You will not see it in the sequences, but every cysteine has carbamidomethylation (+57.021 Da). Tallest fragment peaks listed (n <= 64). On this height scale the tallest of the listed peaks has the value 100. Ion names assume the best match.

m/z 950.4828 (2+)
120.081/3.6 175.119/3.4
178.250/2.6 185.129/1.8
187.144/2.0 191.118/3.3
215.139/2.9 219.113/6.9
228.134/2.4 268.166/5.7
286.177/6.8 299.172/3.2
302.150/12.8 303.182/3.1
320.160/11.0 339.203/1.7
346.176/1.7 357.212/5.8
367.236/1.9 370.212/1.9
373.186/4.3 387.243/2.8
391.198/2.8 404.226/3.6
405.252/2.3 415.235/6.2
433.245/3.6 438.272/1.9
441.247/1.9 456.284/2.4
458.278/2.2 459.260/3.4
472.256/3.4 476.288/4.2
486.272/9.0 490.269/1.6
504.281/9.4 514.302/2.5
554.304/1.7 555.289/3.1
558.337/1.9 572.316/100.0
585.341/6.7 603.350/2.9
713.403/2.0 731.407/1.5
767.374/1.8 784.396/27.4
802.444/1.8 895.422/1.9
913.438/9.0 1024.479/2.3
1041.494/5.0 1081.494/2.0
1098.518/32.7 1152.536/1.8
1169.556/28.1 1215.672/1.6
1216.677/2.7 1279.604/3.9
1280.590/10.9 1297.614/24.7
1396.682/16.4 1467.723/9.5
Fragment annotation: {"y1 +R": 175.119, "y4 +TGA": 404.226, "y6 +PA": 572.316, "y8 +PD": 784.396, "y9 +E": 913.438, "y10 +Q": 1041.494, "y11 +G": 1098.518, "y12 +A": 1169.556, "y13 +Q": 1297.614, "y14 +V": 1396.682, "y15 +A": 1467.723, "b2 +FA": 219.113, "b3 +T": 320.160, "b4 +L": 433.245, "b5 +A": 504.281, "b6 +V": 603.350, "b7 +Q": 731.407, "b8 +A": 802.444, "y6-H2O": 554.304, "y6-NH3": 555.289, "y8-NH3": 767.374, "y9-H2O": 895.422, "y10-NH3": 1024.479, "y11-NH3": 1081.494, "y12-NH3": 1152.536, "y13-H2O": 1279.604, "y13-NH3": 1280.590, "b3-H2O": 302.150, "b4-H2O": 415.235, "b5-H2O": 486.272, "b6-H2O": 585.341, "b7-H2O": 713.403, "a2": 191.118, "a4": 405.252, "a5": 476.288, "LA internal": 185.129, "TL-CO internal": 187.144, "TL internal": 215.139, "VQ internal": 228.134, "ATL-H2O internal": 268.166, "ATL internal": 286.177, "AVQ internal": 299.172, "ATLA internal": 357.212, "AVQA internal": 370.212, "imm(F)": 120.081}
Possible peptides: {"FATLAVQAGQEPDPATGAR": "99%"}
Monoisotopic mass: 1898.9486 Da | Backbone bonds with an ion: 13 of 18 | Residues the ladder does not order: F1-A2, P12-D13, P14-A15, T16-A18

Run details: Organism of origin: Moorella thermoacetica ATCC 39073. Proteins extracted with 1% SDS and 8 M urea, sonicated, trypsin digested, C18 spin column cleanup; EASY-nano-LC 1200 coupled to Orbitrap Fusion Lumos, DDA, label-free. Proteolysis was carried out with trypsin. Mass spectrometer: Orbitrap Fusion Lumos. Fragmentation method: HCD.